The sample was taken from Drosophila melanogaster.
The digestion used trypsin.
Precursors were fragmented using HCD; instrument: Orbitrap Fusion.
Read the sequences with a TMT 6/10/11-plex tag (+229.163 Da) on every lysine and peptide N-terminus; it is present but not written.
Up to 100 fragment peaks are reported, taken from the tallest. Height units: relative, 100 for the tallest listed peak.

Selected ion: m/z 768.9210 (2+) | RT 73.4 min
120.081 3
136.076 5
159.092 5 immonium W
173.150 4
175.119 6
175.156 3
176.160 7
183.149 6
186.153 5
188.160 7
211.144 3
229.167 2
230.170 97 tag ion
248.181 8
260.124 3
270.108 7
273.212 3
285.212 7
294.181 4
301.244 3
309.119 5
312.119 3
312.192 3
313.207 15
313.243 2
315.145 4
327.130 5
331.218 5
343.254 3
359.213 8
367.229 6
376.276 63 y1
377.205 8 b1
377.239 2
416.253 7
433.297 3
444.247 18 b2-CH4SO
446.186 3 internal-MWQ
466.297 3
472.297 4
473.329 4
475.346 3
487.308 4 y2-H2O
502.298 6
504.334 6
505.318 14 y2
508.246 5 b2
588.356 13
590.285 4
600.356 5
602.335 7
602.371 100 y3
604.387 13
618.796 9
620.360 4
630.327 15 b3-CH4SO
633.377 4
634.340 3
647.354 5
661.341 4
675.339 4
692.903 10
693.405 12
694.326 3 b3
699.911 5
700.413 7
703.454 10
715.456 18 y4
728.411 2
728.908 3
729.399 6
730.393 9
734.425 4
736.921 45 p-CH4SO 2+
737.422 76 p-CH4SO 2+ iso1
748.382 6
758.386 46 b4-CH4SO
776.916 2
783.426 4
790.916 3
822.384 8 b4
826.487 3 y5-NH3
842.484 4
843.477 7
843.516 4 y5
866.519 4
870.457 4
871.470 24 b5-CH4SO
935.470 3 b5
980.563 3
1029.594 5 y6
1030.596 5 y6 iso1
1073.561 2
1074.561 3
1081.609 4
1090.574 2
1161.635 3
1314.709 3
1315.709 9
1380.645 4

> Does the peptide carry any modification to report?
Yes, record oxidation on M1.

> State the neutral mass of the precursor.
A neutral mass of 1535.827 Da follows from (m/z − 1.00728) × 2.

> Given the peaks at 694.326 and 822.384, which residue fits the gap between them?
The interval measures 128.058 and matches glutamine (Q), residue mass 128.059.

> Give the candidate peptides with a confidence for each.
M(+15.99)MWQIPEK [95%]

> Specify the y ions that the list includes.
y1, y2, y3, y4, y5 and y6.

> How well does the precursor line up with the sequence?
Computed m/z 768.9196, giving +1.9 ppm error.

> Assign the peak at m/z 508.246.
m/z 508.246 is identified as b2, representing the first 2 residues (MM), charge 1+.